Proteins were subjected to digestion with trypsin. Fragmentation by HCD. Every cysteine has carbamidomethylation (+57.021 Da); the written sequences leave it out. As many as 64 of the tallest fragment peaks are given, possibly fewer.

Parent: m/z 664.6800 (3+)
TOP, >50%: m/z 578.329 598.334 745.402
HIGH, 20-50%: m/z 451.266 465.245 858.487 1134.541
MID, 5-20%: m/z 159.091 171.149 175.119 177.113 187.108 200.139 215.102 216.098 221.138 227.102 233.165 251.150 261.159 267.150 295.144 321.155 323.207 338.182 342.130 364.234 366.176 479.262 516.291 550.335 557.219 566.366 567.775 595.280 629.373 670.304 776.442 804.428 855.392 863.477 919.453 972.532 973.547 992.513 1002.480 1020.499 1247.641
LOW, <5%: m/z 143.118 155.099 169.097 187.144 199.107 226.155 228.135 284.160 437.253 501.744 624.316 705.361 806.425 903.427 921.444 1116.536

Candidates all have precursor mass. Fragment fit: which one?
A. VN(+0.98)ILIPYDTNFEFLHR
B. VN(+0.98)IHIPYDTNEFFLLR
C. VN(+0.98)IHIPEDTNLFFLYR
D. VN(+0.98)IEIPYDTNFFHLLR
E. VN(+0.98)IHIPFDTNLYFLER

C fits best. The b and y ions that match come to 2 for A, 4 for B, 16 for C, 2 for D and 4 for E.

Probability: 0.99
What each peak is:
- 745.402: y5
- 598.334: y4
- 578.329: b5
- 451.266: y3
- 465.245: b4
- 1134.541: b10
- 858.487: y6
- 175.119: y1
- 338.182: y2
- 550.335: a5
- 972.532: y7
- 233.165: internal LF-CO
- 227.102: internal PE
- 321.155: y2-NH3
- 919.453: b8
- 251.150: internal IH
- 200.139: internal NL-CO
- 479.262: internal N(+0.98)IHI
- 216.098: internal TN
- 670.304: internal PEDTNL
- 187.108: a2
- 1020.499: b9
- 557.219: internal PEDTN
- 1002.480: b9-H2O
- 364.234: internal IHI
- 295.144: internal FF
- 567.775: b10^2
- 215.102: b2
- 267.150: internal FF-CO
- 261.159: internal LF
- 366.176: internal N(+0.98)IH
- 342.130: internal PED
- 804.428: b7
- 437.253: a4
- 501.744: b9-H2O^2
- 228.135: internal NL
- 199.107: internal PE-CO
- 624.316: b11^2
- 1116.536: b10-H2O